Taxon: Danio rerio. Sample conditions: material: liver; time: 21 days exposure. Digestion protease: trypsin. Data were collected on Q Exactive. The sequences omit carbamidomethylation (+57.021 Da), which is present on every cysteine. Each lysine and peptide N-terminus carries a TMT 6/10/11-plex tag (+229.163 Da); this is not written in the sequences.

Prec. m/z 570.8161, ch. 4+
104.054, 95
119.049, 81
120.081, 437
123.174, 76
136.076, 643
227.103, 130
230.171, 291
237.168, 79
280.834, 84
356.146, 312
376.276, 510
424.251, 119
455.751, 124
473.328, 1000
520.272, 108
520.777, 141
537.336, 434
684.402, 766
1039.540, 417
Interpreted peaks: y1 +K = 376.28; y2 +P = 473.33; y2^2 = 237.17; b2 +HG = 424.25; b3 +I = 537.34; b4 +F = 684.40; b6^2 +PE = 455.75; b7 +E = 1039.54; b7^2 = 520.27; internal PE = 227.10; internal PEE = 356.15; imm(M) = 104.05; imm(F) = 120.08; imm(Y) = 136.08; whole tag = 230.17; b7^2+i = 520.78
Leading candidate: HGIFPEEIFTMLYPK, confident
Modifications: only the fixed ones; Molecular formula: C104[13C]8H168N20[15N]2O26S; Precursor error: -3.4 ppm; Intensity explained: 96%; Cleavages seen: 7 of 14; Protein's organism: Danio rerio